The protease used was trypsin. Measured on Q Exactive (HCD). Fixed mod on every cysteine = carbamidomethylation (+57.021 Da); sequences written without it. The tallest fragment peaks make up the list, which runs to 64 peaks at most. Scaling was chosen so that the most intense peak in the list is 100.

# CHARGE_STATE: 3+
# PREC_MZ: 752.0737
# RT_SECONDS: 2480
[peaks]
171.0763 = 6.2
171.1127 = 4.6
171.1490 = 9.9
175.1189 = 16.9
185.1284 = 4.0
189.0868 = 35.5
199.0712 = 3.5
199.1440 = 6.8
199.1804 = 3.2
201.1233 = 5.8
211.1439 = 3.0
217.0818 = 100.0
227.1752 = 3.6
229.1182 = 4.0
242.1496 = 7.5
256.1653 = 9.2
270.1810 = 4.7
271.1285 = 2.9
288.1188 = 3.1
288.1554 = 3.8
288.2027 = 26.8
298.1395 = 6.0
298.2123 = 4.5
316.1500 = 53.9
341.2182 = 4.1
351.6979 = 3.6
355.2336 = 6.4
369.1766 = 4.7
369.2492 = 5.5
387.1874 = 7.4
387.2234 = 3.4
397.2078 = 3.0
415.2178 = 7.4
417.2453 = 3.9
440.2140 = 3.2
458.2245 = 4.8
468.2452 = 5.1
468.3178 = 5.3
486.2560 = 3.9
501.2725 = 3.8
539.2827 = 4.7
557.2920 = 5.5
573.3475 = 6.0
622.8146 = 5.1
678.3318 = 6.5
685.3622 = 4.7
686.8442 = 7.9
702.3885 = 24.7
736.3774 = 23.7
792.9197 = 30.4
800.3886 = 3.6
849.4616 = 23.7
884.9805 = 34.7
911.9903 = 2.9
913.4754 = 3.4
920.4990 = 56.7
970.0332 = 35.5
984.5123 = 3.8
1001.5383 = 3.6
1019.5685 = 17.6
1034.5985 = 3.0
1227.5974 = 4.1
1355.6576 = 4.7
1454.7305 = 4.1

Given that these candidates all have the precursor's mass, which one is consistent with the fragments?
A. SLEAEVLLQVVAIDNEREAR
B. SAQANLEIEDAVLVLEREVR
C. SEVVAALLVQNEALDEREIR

It's C: SEVVAALLVQNEALDEREIR.

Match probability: 99%
Labelled peaks: internal-VA at 171.1127 | internal-VV-CO at 171.1490 | y1 at 175.1189 | internal-AL at 185.1284 | a2 at 189.0868 | b2-H2O at 199.0712 | internal-VV at 199.1440 | internal-LL-CO at 199.1804 | internal-EV-CO at 201.1233 | b2 at 217.0818 | internal-LL at 227.1752 | internal-EV at 229.1182 | internal-VAA at 242.1496 | internal-AAL at 256.1653 | internal-VVA at 270.1810 | a3 at 288.1554 | y2 at 288.2027 | b3-H2O at 298.1395 | internal-ALL at 298.2123 | b3 at 316.1500 | internal-LVQ at 341.2182 | y5^2 at 351.6979 | internal-VAAL at 355.2336 | internal-AALL at 369.2492 | a4 at 387.2234 | b4-H2O at 397.2078 | b4 at 415.2178 | y3 at 417.2453 | b5-H2O at 468.2452 | b5 at 486.2560 | y8^2 at 501.2725 | b6-H2O at 539.2827 | b6 at 557.2920 | y4 at 573.3475 | y10^2 at 622.8146 | y11-NH3^2 at 678.3318 | y5-NH3 at 685.3622 | y11^2 at 686.8442 | y5 at 702.3885 | y12^2 at 736.3774 | y13^2 at 792.9197 | y6-NH3 at 800.3886 | y14^2 at 849.4616 | y15^2 at 884.9805 | y16-NH3^2 at 911.9903 | y7-NH3 at 913.4754 | y16^2 at 920.4990 | y17^2 at 970.0332 | y8-NH3 at 984.5123 | y8 at 1001.5383 | y18^2 at 1019.5685 | y10-NH3 at 1227.5974 | y11-NH3 at 1355.6576 | y12-NH3 at 1454.7305